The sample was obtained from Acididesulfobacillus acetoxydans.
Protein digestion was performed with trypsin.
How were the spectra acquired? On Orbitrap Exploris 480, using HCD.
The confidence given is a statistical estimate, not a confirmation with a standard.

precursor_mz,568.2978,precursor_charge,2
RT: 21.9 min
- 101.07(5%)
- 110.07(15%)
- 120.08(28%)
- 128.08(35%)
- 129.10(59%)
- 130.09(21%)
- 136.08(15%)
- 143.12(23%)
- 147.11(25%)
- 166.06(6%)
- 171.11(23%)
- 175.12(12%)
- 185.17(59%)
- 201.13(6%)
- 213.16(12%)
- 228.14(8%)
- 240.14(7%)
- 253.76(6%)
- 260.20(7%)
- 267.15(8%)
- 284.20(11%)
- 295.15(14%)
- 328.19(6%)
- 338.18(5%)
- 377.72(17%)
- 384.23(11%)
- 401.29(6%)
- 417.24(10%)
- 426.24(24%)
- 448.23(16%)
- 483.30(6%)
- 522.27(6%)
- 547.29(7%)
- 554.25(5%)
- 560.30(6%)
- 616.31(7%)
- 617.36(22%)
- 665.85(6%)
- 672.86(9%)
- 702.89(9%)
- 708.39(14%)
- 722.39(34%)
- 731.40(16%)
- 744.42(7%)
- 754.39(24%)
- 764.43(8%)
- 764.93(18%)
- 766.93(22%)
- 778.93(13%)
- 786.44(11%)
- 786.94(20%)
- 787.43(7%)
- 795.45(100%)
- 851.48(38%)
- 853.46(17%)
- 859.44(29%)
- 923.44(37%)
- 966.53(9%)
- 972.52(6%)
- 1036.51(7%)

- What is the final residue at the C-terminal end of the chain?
  K, lysine.

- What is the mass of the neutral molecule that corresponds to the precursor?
  Taking the proton mass 1.00728 off the m/z and then multiplying by 2 gives 1134.581 Da.

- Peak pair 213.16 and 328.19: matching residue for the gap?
  The difference is 115.03, which corresponds to aspartate (D), residue mass 115.03.

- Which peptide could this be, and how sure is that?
  VIDFNVGPM[Oxidation]K
Conf.: confident

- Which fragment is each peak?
  129.10: y1-H2O | 185.17: a2 | 923.44: y8 | 859.44: y8-CH4SO | 120.08: imm. F | 147.11: y1 | 130.09: y1-NH3 | 448.23: y4 | 213.16: b2 | 384.23: y4-CH4SO | 1036.51: y9 | 547.29: y5 | 483.30: y5-CH4SO | 328.19: b3 | 972.52: y9-CH4SO

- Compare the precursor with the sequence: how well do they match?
  The deviation from the calculated m/z of 568.2944 is +5.9 ppm.

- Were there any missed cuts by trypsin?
  The peptide contains none.